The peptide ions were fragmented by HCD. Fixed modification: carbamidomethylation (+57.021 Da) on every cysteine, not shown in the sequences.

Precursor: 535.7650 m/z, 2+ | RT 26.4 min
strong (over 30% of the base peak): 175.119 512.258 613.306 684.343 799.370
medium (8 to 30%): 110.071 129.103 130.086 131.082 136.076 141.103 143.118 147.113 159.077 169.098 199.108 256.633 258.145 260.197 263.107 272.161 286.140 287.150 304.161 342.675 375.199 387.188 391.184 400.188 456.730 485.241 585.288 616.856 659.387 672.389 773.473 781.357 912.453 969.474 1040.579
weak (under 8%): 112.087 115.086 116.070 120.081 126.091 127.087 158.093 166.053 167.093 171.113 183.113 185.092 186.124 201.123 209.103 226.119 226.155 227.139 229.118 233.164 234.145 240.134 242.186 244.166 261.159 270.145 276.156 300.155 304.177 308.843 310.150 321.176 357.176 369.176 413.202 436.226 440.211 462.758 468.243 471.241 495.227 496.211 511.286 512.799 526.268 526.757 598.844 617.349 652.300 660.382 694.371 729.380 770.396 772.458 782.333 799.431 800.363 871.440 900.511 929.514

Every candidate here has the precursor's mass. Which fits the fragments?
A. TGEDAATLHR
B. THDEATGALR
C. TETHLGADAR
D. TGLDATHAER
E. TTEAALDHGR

Candidate D. Ion matches (b and y): 6 for A, 3 for B, 3 for C, 16 for D and 3 for E.

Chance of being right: 99%
Peak annotations: y_1 at 175.119, y_2 at 304.161, y_3 at 375.199, y_4 at 512.258, y_5 at 613.306, y_6 at 684.343, y_6 2+ at 342.675, y_7 at 799.370, y_7 2+ at 400.188, y_8 at 912.453, y_8 2+ at 456.730, y_9 at 969.474, y_9 2+ at 485.241, b_2 at 159.077, b_3 at 272.161, b_4 at 387.188, y_1-NH3 at 158.093, y_4-NH3 at 495.227, y_7-H2O at 781.357, y_7-H2O 2+ at 391.184, b_4-H2O at 369.176, b_5-H2O at 440.211, a_2 at 131.082, a_3 at 244.166, prec-H2O 2+ at 526.757, int. GL-CO at 143.118, int. GL at 171.113, int. LD-CO at 201.123, int. HA at 209.103, int. LD at 229.118, int. GLD at 286.140, int. LDA at 300.155, int. ATH at 310.150, int. GLDA at 357.176, Imm-H at 110.071, Imm-R-NH3 at 112.087